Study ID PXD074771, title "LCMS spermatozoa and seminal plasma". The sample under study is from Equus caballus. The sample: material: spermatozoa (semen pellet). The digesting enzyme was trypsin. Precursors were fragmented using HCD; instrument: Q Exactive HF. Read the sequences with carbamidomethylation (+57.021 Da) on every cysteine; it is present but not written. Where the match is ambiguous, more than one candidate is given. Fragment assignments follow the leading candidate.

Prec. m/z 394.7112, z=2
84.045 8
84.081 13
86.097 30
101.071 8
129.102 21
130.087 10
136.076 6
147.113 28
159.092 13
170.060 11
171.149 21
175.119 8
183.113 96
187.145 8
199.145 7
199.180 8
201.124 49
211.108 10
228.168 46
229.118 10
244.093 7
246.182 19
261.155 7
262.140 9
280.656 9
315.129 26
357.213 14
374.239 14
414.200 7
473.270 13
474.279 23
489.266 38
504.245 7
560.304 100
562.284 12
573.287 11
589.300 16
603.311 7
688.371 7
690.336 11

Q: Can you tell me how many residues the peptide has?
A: 7 amino acid residues.

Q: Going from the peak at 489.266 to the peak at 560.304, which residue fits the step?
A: A residue mass of 71.037, that of alanine (A), matches the observed gap of 71.038.

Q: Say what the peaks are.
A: 84.045: immonium E-H2O, 84.081: immonium K-NH3, 101.071: immonium Q, 129.102: y1-H2O, 130.087: y1-NH3, 147.113: y1, 201.124: a2, 211.108: b2-H2O, 228.168: y2-H2O, 229.118: b2, 246.182: y2, 280.656: y5 2+, 315.129: internal-ADQ, 357.213: y3-NH3, 374.239: y3, 414.200: internal-VADQ, 489.266: y4, 560.304: y5

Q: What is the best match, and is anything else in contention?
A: EVADQVK - very high

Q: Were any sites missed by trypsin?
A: No missed sites.